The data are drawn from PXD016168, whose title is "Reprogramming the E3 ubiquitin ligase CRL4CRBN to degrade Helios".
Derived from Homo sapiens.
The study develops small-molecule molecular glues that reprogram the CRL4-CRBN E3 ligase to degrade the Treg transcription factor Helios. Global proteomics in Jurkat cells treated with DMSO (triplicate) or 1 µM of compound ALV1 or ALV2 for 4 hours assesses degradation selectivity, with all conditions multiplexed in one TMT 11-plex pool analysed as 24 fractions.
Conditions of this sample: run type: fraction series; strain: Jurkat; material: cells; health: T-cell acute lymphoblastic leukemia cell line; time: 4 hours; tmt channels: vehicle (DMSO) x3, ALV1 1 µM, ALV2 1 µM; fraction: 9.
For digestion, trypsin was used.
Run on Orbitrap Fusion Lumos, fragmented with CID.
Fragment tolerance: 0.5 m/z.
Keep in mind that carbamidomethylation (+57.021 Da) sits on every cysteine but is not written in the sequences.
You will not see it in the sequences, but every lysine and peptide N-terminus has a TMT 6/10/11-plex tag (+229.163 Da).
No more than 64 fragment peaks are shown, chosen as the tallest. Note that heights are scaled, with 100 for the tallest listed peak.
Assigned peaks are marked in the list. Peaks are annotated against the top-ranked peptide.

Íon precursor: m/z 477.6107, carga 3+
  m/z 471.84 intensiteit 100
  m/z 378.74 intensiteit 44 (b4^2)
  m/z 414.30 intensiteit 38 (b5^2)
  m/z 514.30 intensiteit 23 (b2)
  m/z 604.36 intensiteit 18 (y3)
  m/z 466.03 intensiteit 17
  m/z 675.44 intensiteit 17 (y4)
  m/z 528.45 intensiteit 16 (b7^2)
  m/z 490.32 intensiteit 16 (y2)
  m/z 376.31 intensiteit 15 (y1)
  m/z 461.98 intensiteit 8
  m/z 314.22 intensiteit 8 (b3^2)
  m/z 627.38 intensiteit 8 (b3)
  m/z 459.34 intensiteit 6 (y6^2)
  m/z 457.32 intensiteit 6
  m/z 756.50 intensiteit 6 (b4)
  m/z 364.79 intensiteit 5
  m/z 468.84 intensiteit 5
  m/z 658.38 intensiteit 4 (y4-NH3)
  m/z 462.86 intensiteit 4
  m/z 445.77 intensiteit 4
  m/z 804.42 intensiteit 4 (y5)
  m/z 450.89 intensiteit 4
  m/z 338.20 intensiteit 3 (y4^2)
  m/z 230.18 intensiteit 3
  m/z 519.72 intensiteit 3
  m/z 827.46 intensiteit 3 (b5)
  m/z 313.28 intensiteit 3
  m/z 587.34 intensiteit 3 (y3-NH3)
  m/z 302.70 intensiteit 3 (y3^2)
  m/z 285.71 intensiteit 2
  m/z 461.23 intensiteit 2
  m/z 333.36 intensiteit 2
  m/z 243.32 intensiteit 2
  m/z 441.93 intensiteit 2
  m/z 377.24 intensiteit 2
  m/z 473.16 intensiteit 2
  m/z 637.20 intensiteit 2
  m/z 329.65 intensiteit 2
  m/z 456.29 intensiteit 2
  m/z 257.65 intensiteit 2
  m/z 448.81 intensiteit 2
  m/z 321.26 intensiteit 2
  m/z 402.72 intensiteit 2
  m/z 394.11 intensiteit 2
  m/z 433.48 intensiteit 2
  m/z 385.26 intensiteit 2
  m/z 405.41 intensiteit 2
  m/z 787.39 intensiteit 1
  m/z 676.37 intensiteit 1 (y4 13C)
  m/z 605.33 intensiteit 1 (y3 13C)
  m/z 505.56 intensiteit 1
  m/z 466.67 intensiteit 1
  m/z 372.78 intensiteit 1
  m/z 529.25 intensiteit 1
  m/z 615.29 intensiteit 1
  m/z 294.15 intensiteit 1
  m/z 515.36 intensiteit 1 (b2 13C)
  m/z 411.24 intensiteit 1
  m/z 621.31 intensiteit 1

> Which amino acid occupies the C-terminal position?
Lysine, written K.

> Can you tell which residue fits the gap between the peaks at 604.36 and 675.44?
Gap of 71.08 observed, consistent with residue mass 71.04 for alanine (A).

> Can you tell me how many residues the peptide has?
8 amino acid residues.

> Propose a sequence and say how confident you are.
FHLEANNK
Confidence: near certain, 99%

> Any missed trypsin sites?
No.

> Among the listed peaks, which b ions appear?
b2, b3, b4, b5 and b7.